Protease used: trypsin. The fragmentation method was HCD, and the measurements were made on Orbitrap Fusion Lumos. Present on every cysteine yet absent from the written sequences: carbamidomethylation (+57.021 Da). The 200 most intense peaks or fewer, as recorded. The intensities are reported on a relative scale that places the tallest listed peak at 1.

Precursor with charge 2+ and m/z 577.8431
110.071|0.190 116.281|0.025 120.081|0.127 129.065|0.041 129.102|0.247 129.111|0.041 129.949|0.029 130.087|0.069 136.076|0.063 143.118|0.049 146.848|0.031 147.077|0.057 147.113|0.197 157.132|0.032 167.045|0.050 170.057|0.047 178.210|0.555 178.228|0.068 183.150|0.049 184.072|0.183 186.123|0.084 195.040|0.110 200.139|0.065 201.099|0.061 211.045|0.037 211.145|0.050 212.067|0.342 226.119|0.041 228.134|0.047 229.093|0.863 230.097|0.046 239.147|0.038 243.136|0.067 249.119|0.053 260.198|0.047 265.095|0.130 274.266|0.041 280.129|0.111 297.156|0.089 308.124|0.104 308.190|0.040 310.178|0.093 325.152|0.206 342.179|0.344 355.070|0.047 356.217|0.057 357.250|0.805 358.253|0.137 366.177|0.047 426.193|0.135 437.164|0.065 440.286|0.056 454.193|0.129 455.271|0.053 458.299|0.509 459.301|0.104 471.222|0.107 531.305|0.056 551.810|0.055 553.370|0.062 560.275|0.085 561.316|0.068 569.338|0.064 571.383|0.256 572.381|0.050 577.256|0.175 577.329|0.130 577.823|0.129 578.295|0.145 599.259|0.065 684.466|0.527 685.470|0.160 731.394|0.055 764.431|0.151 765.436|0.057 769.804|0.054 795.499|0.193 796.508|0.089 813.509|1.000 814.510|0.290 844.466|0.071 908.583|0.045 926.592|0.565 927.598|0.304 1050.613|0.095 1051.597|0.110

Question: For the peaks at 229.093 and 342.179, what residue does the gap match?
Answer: Spacing 113.086 -> leucine or isoleucine (L/I), residue mass 113.084.

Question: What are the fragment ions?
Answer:
147.113 → y1
260.198 → y2
357.250 → y3
458.299 → y4
571.383 → y5
684.466 → y6
813.509 → y7
926.592 → y8
229.093 → b2
342.179 → b3
471.222 → b4
129.102 → y1-H2O
130.087 → y1-NH3
440.286 → y4-H2O
553.370 → y5-H2O
795.499 → y7-H2O
908.583 → y8-H2O
212.067 → b2-NH3
325.152 → b3-NH3
454.193 → b4-NH3
201.099 → a2
183.150 → int. PL-CO
200.139 → int. NL-CO
211.145 → int. PL
228.134 → int. NL
243.136 → int. LE
356.217 → int. LEL
230.097 → b2 M+1
358.253 → y3 M+1
459.301 → y4 M+1
572.381 → y5 M+1
685.470 → y6 M+1
796.508 → y7-H2O M+1
814.510 → y7 M+1
927.598 → y8 M+1

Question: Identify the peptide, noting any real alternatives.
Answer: NNLELLTPLK
Est. probability: 0.99

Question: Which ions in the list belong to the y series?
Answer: y1, y2, y3, y4, y5, y6, y7 and y8.

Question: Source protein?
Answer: Vitamin K-dependent protein S (PROS1, Q28520), residues 555 to 564; the same sequence is also encoded elsewhere (other genes: 1).

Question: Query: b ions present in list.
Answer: b2, b3 and b4.

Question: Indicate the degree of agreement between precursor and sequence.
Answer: The theoretical value, m/z 577.8426, yields a relative error of +0.8 ppm.